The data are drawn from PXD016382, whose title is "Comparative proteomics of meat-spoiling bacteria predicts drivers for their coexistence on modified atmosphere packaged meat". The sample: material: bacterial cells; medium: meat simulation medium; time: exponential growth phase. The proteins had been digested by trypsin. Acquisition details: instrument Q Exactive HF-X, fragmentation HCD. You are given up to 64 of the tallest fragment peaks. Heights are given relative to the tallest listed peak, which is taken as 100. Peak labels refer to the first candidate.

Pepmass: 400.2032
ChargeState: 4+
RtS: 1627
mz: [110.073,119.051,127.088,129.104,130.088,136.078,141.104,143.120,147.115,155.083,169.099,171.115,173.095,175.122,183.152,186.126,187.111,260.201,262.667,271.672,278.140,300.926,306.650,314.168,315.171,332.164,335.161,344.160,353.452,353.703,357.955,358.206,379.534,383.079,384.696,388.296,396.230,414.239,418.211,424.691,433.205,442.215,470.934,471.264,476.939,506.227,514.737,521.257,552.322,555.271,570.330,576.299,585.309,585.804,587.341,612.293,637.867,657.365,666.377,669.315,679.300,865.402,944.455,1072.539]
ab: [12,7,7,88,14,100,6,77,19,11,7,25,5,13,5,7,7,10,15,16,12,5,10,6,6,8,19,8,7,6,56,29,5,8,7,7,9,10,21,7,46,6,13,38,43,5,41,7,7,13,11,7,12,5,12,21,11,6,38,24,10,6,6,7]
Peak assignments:
110.073  immonium H
129.104  a2
136.078  immonium Y
175.122  y1
186.126  int(KG)
278.140  y4 2+
306.650  y5 2+
315.171  int(KGE)
335.161  y6 2+
384.696  y7 2+
414.239  int(VKGE)
418.211  y3
424.691  y8-NH3 2+
433.205  y8 2+
471.264  b5
506.227  y9-NH3 2+
514.737  y9 2+
552.322  b6-H2O
555.271  y4
570.330  b6
612.293  y5
669.315  y6
865.402  y8
Peptide: GVKGEVYN[Ammonia-loss]VGGHNER (moderate)
Precursor neutral mass: 1596.784 Da